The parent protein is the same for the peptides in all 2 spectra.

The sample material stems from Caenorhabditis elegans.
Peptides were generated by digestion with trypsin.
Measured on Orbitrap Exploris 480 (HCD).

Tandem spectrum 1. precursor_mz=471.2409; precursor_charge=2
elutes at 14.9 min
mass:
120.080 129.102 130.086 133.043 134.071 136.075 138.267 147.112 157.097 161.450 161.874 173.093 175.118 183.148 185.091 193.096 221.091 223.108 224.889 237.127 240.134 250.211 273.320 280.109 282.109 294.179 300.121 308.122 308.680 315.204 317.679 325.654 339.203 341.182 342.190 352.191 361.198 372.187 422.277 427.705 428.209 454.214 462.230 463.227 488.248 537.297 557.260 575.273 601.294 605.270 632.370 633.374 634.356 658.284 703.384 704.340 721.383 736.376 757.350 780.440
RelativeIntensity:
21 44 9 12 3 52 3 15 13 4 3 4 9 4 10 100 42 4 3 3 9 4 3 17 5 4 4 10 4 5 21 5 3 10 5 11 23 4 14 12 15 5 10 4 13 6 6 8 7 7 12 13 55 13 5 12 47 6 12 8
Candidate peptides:
#1 GYSPDKFK (99%)
Assignments: y1 147.112, y2 294.179, y3 422.277, y4 537.297, y5 634.356, y5²⁺ 317.679, y6 721.383, y6²⁺ 361.198, b2 221.091, b3 308.122, y1-H2O 129.102, y1-NH3 130.086, y5-H2O²⁺ 308.680, y6-H2O 703.384, y6-H2O²⁺ 352.191, a2 193.096, precursor-H2O²⁺ 462.230, int SP-CO 157.097, int SP 185.091, int PDK 341.182, int SPDK 428.209, int PDKF 488.248, Imm-F 120.080, Imm-Y 136.075

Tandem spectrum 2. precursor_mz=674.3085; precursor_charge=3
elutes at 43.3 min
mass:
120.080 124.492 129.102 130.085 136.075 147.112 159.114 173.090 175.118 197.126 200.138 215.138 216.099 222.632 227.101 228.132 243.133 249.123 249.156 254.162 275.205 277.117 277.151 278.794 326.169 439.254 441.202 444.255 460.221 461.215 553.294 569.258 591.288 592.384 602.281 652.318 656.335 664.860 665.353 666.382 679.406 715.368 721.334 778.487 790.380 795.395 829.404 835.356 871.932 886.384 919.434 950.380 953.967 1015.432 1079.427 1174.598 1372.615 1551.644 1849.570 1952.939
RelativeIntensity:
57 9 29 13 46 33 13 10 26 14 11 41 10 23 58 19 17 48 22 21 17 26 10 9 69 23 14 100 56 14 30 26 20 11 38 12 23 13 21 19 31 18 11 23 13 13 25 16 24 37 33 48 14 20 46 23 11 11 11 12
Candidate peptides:
#1 FEPEVINIEDDEM(+15.99)PATR (99%)
Assignments: y1 175.118, y4 444.255, y4²⁺ 222.632, y5 591.288, y7 835.356, y8 950.380, y9 1079.427, b2 277.117, b5 602.281, b6 715.368, b7 829.404, y6-CH4SO 656.335, y8-CH4SO 886.384, y9-CH4SO 1015.432, a2 249.123, int PEV 326.169, int PEVI 439.254, int PEVIN 553.294, int PEVINI 666.382, Imm-F 120.080

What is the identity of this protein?
UBX domain-containing protein 3 (ubxn-3, H2L056).

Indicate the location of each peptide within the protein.
FEPEVINIEDDEMPATR (83-99), GYSPDKFK (569-576).

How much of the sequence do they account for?
Covered residues: 25/613 (4%).